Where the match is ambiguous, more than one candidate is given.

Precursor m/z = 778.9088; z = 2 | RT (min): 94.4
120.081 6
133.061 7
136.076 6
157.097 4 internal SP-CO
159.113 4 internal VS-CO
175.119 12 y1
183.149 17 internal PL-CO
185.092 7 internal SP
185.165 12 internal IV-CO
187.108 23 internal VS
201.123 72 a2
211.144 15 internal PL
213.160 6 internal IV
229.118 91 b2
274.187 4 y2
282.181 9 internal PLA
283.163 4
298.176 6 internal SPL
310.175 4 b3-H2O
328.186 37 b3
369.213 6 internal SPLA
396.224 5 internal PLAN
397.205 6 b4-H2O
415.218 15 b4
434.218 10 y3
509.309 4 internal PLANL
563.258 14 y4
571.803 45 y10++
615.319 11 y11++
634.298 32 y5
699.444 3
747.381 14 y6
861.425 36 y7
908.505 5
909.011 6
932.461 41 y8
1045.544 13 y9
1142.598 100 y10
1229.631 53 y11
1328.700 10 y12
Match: DIVSPLANLAEC(cam)VR
Probability correct: 99%
Modified residues: carbamidomethylation on C12
Formula: C66H113N19O22S
Precursor mass error: +0.1 ppm
Intensity explained: 95%
Backbone bonds with an ion: 12 of 13
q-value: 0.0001
Residues the ladder does not order: D1-I2

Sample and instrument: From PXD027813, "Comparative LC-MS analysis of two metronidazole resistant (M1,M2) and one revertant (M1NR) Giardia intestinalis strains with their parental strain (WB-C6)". The material is from Giardia lamblia ATCC 50803. Experimental condition: material: trophozoite cells; medium: TYI-S-33; strain: WB-C6; genotype: parental, metronidazole sensitive. Proteins were digested with trypsin. Precursors were fragmented using HCD; instrument: Q Exactive Plus.